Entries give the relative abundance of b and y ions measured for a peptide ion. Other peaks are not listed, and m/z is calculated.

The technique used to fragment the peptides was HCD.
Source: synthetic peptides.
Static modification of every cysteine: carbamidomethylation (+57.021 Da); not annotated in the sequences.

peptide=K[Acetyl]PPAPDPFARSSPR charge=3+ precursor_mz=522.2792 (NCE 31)
[268.166, 6%] (b2)
[365.218, 2%] (b3)
[436.255, 4%] (b4)
[459.251, 86%] (y8 2+)
[565.291, 23%] (y10 2+)
[600.810, 8%] (y11 2+)
[648.335, 3%] (b6)
[649.336, 100%] (y12 2+)
[697.862, 16%] (y13 2+)
[917.495, 2%] (y8)

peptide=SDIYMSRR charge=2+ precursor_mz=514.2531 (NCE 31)
[175.119, 23%] (y1)
[203.066, 7%] (b2)
[316.150, 8%] (b3)
[356.682, 7%] (y5 2+)
[413.224, 100%] (y6 2+)
[418.252, 3%] (y3)
[470.737, 3%] (y7 2+)
[479.214, 3%] (b4)
[549.293, 7%] (y4)
[712.356, 8%] (y5)
[853.387, 5%] (b7)

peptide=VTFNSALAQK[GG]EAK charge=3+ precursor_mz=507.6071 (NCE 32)
[147.113, 27%] (y1)
[201.123, 32%] (b2)
[218.150, 16%] (y2)
[347.193, 11%] (y3)
[359.198, 3%] (y5 2+)
[394.717, 5%] (y6 2+)
[451.259, 3%] (y7 2+)
[462.235, 4%] (b4)
[486.777, 2%] (y8 2+)
[530.293, 7%] (y9 2+)
[549.267, 8%] (b5)
[587.315, 8%] (y10 2+)
[587.814, 4%] (b10 2+)
[589.330, 43%] (y4)
[620.304, 8%] (b6)
[652.336, 5%] (b11 2+)
[660.849, 7%] (y11 2+)
[711.373, 4%] (y12 2+)
[717.389, 40%] (y5)
[733.388, 2%] (b7)
[788.426, 100%] (y6)
[901.510, 61%] (y7)
[972.547, 24%] (y8)
[1059.579, 33%] (y9)
[1173.622, 17%] (y10)
[1174.621, 9%] (b10)

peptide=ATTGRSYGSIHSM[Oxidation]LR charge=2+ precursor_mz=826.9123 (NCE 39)
[173.092, 21%] (b2)
[175.119, 100%] (y1)
[288.203, 36%] (y2)
[331.161, 3%] (b4)
[487.262, 32%] (b5)
[522.270, 4%] (y4)
[566.281, 40%] (b11 2+)
[574.294, 9%] (b6)
[609.797, 40%] (b12 2+)
[659.329, 6%] (y5)
[683.314, 4%] (b13 2+)
[737.358, 8%] (b7)
[794.379, 9%] (b8)
[881.411, 35%] (b9)
[916.467, 6%] (y8)
[994.495, 87%] (b10)
[1131.554, 19%] (b11)
[1218.586, 5%] (b12)

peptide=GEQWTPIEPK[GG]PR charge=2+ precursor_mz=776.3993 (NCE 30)
[187.071, 6%] (b2)
[272.172, 3%] (y2)
[315.130, 18%] (b3)
[475.775, 5%] (y7 2+)
[501.209, 5%] (b4)
[526.298, 3%] (y8 2+)
[602.257, 9%] (b5)
[611.362, 23%] (y4)
[740.405, 9%] (y5)
[853.489, 3%] (y6)
[950.542, 100%] (y7)
[1051.589, 24%] (y8)
[1237.669, 10%] (y9)

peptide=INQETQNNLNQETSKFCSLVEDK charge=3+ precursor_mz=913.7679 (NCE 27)
[147.113, 6%] (y1)
[228.134, 27%] (b2)
[262.140, 10%] (y2)
[356.193, 28%] (b3)
[391.182, 13%] (y3)
[485.235, 22%] (b4)
[490.251, 11%] (y4)
[563.284, 5%] (y9 2+)
[586.283, 5%] (b5)
[603.335, 5%] (y5)
[657.324, 7%] (y11 2+)
[690.367, 8%] (y6)
[714.342, 5%] (b6)
[721.845, 7%] (y12 2+)
[785.875, 10%] (y13 2+)
[828.385, 6%] (b7)
[842.896, 29%] (y14 2+)
[850.398, 11%] (y7)
[899.438, 23%] (y15 2+)
[942.428, 5%] (b8)
[956.459, 33%] (y16 2+)
[997.466, 16%] (y8)
[1013.481, 55%] (y17 2+)
[1055.512, 5%] (b9)
[1068.984, 20%] (b18 2+)
[1077.510, 34%] (y18 2+)
[1125.561, 7%] (y9)
[1128.034, 100%] (y19 2+)
[1175.061, 11%] (b20 2+)
[1192.555, 71%] (y20 2+)
[1239.582, 7%] (b21 2+)
[1256.585, 51%] (y21 2+)
[1297.095, 5%] (b22 2+)
[1297.613, 7%] (b11)
[1313.641, 17%] (y11)

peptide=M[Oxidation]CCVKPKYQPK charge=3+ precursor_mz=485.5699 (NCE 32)
[147.113, 8%] (y1)
[244.166, 73%] (y2)
[268.147, 2%] (y4 2+)
[308.073, 25%] (b2)
[332.195, 2%] (y5 2+)
[372.224, 8%] (y3)
[380.721, 89%] (y6 2+)
[444.769, 36%] (y7 2+)
[468.104, 23%] (b3)
[494.303, 18%] (y8 2+)
[535.287, 37%] (y4)
[542.243, 1%] (b8 2+)
[567.172, 8%] (b4)
[574.318, 99%] (y9 2+)
[606.272, 5%] (b9 2+)
[654.334, 75%] (y10 2+)
[663.382, 21%] (y5)
[760.435, 100%] (y6)
[888.530, 9%] (y7)
[987.599, 3%] (y8)

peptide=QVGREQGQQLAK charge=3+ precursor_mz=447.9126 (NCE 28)
[147.113, 22%] (y1)
[218.150, 22%] (y2)
[228.134, 2%] (b2)
[331.234, 12%] (y3)
[459.293, 16%] (y4)
[529.291, 2%] (y9 2+)
[557.802, 100%] (y10 2+)
[570.299, 25%] (b5)
[587.351, 6%] (y5)
[598.313, 6%] (b11 2+)
[607.336, 18%] (y11 2+)
[644.373, 27%] (y6)
[755.379, 4%] (b7)

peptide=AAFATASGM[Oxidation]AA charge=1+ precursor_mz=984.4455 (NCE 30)
[143.081, 16%] (b2)
[290.150, 100%] (b3)
[308.127, 36%] (y3)
[361.187, 85%] (b4)
[452.181, 54%] (y5)
[462.235, 78%] (b5)
[523.218, 58%] (y6)
[533.272, 48%] (b6)
[624.266, 40%] (y7)
[824.361, 70%] (b9)

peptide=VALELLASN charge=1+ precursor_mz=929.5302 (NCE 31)
[133.061, 7%] (y1)
[171.113, 19%] (b2)
[220.093, 19%] (y2)
[284.197, 50%] (b3)
[291.130, 10%] (y3)
[404.214, 7%] (y4)
[413.239, 100%] (b4)
[517.298, 6%] (y5)
[526.324, 91%] (b5)
[639.408, 21%] (b6)
[710.445, 8%] (b7)

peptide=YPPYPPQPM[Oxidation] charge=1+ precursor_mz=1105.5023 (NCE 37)
[166.053, 22%] (y1)
[261.123, 71%] (b2)
[263.106, 100%] (y2)
[358.176, 80%] (b3)
[488.217, 12%] (y4)
[585.270, 96%] (y5)
[618.292, 6%] (b5)
[843.404, 2%] (b7)
[942.439, 4%] (y8)

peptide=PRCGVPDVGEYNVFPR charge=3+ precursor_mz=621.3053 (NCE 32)
[175.119, 19%] (y1)
[254.161, 5%] (b2)
[272.172, 30%] (y2)
[285.644, 4%] (b5 2+)
[334.171, 5%] (b6 2+)
[391.684, 36%] (b7 2+)
[398.211, 3%] (y6 2+)
[414.192, 2%] (b3)
[419.240, 52%] (y3)
[441.219, 7%] (b8 2+)
[469.729, 12%] (b9 2+)
[471.213, 10%] (b4)
[518.309, 33%] (y4)
[534.251, 13%] (b10 2+)
[570.282, 89%] (b5)
[615.782, 5%] (b11 2+)
[632.352, 57%] (y5)
[646.817, 7%] (y11 2+)
[672.804, 7%] (b12 2+)
[722.338, 4%] (b13 2+)
[724.862, 5%] (y13 2+)
[782.361, 100%] (b7)
[795.415, 62%] (y6)
[881.430, 17%] (b8)
[882.928, 3%] (y15 2+)
[924.457, 17%] (y7)
[938.451, 21%] (b9)
[981.479, 63%] (y8)
[1067.494, 31%] (b10)
[1080.547, 9%] (y9)
[1195.574, 6%] (y10)
[1230.557, 3%] (b11)
[1292.627, 3%] (y11)
[1344.600, 2%] (b12)

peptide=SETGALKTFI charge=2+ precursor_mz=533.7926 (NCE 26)
[132.102, 30%] (y1)
[217.082, 100%] (b2)
[279.170, 15%] (y2)
[318.130, 19%] (b3)
[346.721, 2%] (y6 2+)
[375.151, 3%] (b4)
[380.218, 4%] (y3)
[394.711, 2%] (b8 2+)
[425.755, 25%] (y8 2+)
[446.188, 8%] (b5)
[468.245, 2%] (b9 2+)
[508.313, 25%] (y4)
[559.272, 6%] (b6)
[621.397, 28%] (y5)
[687.367, 3%] (b7)
[692.434, 17%] (y6)
[749.456, 44%] (y7)
[788.415, 15%] (b8)
[850.503, 81%] (y8)
[935.483, 22%] (b9)